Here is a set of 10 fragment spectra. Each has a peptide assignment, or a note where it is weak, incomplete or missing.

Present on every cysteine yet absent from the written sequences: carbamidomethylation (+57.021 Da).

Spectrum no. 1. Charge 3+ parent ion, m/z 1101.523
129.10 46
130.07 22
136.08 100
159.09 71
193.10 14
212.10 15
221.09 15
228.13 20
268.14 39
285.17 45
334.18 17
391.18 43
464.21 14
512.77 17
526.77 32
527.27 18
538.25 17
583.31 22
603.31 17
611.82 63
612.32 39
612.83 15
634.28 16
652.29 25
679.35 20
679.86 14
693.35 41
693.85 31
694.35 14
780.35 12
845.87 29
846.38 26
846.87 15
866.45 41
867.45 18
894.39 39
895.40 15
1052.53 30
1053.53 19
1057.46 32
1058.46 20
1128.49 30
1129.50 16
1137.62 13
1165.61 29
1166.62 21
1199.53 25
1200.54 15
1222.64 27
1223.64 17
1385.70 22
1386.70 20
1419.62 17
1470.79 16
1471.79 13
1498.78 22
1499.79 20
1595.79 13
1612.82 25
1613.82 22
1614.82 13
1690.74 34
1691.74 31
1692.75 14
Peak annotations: nothing assigned
Proposed peptides: no peptide assigned
Precursor neutral mass: 3301.547 Da

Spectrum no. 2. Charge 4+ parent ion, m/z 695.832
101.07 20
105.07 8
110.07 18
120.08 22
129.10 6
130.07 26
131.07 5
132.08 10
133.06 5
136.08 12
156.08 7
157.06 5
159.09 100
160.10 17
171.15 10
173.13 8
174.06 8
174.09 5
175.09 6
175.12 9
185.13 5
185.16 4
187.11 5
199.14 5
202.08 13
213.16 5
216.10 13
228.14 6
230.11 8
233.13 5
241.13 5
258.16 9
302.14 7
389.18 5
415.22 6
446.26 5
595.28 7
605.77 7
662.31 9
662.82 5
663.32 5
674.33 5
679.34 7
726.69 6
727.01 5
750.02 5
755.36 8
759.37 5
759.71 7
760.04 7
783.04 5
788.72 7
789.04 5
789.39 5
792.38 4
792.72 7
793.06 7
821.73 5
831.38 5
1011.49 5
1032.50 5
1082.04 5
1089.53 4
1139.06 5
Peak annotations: nothing assigned
Proposed peptides: unassigned
Precursor neutral mass: 2779.299 Da

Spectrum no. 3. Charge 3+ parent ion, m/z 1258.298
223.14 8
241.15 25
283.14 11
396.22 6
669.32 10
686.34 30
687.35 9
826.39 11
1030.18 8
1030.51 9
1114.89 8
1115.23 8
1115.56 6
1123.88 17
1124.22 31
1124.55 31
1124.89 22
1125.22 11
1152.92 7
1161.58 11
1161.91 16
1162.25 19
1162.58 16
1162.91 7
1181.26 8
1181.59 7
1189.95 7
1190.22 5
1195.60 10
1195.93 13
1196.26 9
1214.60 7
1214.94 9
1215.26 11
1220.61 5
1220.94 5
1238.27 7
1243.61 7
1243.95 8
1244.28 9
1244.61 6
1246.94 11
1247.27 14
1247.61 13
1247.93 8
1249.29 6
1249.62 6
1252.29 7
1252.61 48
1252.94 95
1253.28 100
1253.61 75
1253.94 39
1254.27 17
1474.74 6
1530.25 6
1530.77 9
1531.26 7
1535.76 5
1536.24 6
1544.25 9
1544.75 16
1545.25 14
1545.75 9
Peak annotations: nothing assigned
Proposed peptides: unassigned
Precursor neutral mass: 3771.872 Da

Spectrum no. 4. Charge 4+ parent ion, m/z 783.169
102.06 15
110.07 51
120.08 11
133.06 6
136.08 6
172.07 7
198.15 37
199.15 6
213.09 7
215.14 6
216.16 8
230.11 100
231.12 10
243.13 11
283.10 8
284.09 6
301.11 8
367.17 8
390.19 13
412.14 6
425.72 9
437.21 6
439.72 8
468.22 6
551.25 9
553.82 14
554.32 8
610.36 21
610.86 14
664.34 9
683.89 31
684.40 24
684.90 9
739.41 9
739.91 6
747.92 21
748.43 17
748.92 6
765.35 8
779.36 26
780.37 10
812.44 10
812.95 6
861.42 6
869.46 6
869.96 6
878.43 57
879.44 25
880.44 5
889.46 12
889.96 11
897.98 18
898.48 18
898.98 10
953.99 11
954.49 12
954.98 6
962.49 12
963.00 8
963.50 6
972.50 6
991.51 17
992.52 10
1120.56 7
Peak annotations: nothing assigned
Proposed peptides: not identified
Precursor neutral mass: 3128.647 Da

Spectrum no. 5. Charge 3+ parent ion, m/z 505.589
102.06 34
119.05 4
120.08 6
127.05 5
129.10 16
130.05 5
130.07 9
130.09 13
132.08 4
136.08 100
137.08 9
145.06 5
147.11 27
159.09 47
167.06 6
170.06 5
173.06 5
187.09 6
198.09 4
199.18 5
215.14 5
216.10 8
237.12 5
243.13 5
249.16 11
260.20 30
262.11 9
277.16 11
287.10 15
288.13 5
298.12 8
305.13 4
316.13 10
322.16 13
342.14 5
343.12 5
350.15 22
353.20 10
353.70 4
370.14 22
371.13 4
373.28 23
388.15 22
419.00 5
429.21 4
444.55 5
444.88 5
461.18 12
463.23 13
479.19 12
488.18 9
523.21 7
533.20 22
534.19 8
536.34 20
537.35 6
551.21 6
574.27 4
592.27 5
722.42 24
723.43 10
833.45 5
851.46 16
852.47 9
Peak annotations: nothing assigned
Proposed peptides: none found
Precursor neutral mass: 1513.745 Da

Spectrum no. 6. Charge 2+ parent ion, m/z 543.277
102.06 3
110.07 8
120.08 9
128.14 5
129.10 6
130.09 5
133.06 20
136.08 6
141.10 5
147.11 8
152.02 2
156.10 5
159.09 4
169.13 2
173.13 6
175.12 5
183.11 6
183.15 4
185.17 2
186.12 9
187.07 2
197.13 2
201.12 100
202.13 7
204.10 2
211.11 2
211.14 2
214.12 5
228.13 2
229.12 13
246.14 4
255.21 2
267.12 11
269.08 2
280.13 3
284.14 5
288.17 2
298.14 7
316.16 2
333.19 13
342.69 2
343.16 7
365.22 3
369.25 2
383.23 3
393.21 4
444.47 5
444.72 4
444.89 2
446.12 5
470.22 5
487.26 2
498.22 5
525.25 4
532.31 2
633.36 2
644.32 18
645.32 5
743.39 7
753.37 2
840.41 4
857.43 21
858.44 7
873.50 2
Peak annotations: nothing assigned
Proposed peptides: no confident match
Precursor neutral mass: 1084.539 Da

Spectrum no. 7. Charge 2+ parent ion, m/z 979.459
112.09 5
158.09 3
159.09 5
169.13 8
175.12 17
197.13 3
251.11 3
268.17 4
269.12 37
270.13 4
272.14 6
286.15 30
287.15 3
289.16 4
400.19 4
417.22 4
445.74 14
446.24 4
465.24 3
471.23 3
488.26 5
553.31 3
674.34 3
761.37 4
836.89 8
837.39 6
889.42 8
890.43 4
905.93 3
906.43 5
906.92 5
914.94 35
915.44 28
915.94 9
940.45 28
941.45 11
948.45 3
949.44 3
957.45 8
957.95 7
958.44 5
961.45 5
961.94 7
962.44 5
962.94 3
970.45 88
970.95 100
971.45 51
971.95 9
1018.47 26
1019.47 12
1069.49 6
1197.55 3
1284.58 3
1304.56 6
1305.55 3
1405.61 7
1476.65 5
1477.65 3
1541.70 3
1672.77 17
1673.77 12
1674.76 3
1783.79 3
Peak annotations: nothing assigned
Proposed peptides: unassigned
Precursor neutral mass: 1956.903 Da

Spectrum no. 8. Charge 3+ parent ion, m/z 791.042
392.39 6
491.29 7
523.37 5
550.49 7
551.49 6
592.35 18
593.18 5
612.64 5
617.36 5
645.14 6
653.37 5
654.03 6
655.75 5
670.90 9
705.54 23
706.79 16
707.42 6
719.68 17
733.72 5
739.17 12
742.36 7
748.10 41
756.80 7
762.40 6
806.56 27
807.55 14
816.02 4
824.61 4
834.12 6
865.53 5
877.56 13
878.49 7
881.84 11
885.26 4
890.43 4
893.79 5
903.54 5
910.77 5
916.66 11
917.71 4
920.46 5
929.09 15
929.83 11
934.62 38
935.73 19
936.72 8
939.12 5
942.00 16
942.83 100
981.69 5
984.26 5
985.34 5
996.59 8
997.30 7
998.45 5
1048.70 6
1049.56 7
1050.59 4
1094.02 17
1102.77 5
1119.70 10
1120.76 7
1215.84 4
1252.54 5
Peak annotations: nothing assigned
Proposed peptides: no confident match
Precursor neutral mass: 2370.104 Da

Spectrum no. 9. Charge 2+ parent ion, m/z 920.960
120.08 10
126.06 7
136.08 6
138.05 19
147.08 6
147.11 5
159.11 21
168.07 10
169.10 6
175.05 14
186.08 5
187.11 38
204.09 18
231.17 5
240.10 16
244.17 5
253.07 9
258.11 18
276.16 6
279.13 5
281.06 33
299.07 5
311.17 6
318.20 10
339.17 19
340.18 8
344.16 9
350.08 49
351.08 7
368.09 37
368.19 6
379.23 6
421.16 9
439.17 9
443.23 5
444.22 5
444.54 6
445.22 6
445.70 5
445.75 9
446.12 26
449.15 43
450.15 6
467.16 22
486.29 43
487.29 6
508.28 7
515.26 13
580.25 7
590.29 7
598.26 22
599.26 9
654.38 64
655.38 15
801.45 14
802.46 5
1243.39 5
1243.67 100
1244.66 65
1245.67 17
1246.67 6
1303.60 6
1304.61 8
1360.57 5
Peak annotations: nothing assigned
Proposed peptides: unidentified
Precursor neutral mass: 1839.905 Da

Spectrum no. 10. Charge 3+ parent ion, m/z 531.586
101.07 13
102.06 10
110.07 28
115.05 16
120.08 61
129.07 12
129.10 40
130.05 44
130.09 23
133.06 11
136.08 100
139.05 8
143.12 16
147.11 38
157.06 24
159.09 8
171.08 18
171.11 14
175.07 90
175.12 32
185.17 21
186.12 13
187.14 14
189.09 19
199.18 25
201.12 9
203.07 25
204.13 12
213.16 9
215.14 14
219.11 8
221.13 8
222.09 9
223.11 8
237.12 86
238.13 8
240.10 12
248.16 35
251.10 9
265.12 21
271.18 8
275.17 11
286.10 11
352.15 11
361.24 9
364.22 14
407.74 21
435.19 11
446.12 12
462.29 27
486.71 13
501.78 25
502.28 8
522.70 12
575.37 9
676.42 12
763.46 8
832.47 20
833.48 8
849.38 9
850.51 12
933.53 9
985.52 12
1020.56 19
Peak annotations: nothing assigned
Proposed peptides: none found
Precursor neutral mass: 1591.736 Da

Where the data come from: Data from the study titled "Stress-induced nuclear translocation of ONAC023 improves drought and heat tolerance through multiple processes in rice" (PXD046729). The sample under study is from Oryza sativa. Recorded on LTQ Orbitrap Velos. MS2 resolution: low (0.5 m/z tolerance).